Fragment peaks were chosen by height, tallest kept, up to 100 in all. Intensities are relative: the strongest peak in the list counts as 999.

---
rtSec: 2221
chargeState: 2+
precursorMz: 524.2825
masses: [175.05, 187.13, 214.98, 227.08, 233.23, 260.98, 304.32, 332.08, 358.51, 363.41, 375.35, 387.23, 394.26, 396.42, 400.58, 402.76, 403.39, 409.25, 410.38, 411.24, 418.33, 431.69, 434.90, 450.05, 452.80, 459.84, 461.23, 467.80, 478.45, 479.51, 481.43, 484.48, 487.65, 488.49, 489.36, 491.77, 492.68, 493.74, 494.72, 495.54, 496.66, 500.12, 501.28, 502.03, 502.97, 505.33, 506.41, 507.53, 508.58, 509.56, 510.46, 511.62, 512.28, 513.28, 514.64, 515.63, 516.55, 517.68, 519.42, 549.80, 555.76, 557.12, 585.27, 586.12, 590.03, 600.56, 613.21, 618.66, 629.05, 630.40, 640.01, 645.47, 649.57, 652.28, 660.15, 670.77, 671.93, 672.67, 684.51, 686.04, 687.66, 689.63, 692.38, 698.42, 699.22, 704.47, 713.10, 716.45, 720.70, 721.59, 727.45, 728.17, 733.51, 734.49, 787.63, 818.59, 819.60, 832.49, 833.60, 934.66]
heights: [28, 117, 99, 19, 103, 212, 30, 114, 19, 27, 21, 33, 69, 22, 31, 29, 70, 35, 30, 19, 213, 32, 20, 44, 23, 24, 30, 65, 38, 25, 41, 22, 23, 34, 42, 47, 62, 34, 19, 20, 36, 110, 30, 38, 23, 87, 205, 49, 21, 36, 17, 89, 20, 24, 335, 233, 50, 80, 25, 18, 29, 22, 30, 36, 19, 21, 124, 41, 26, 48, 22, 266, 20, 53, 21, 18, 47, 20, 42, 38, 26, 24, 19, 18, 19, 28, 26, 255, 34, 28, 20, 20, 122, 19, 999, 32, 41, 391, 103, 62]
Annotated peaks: 418.33: y3 +NER | 645.47: y5 +NL | 716.45: y6 +A | 787.63: y7 +A | 934.66: y8 +F | 332.08: b3 +IFA | 403.39: b4 +A | 630.40: b6 +NL | 233.23: a2
Candidate peptides:
  IFAANLNER, probability 0.99
Molecular formula: C46H74N14O14; Share of listed intensity explained: 32%; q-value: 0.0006; From protein: Bystin, putative (Tb06.28P18.1050, Q585M1); Organism: Trypanosoma brucei; Stretches of unproven order: N5-L6, N7-R9

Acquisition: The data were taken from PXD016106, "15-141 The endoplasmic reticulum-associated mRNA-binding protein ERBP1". Organism(s): Trypanosoma brucei. Conditions of this sample: material: bloodstream-form cells, affinity-purified protein complexes; extract: tandem affinity purification eluate. Protease used: trypsin. MS instrument: LTQ Orbitrap | fragmentation: CID. MS2 resolution: low (0.5 m/z tolerance).